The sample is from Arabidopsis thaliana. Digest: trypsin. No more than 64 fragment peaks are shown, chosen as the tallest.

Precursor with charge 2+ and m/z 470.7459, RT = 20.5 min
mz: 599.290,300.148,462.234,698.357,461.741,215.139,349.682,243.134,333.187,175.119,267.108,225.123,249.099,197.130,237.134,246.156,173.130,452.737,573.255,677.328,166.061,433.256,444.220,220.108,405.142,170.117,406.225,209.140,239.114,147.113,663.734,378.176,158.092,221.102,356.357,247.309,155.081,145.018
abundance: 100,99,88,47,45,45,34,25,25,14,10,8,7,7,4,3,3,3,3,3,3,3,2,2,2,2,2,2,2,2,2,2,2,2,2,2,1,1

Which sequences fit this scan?
ELVHESAR [very high, 99%]

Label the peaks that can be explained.
158.092: y1-NH3; 175.119: y1; 209.140: internal VH-CO; 215.139: a2; 225.123: b2-H2O; 237.134: internal VH; 239.114: internal HE-CO; 243.134: b2; 246.156: y2; 249.099: internal HE-H2O; 267.108: internal HE; 300.148: y5++; 333.187: y3; 349.682: y6++; 406.225: y7++; 444.220: y4-H2O; 461.741: parent-H2O++; 462.234: y4; 599.290: y5; 677.328: b6-H2O; 698.357: y6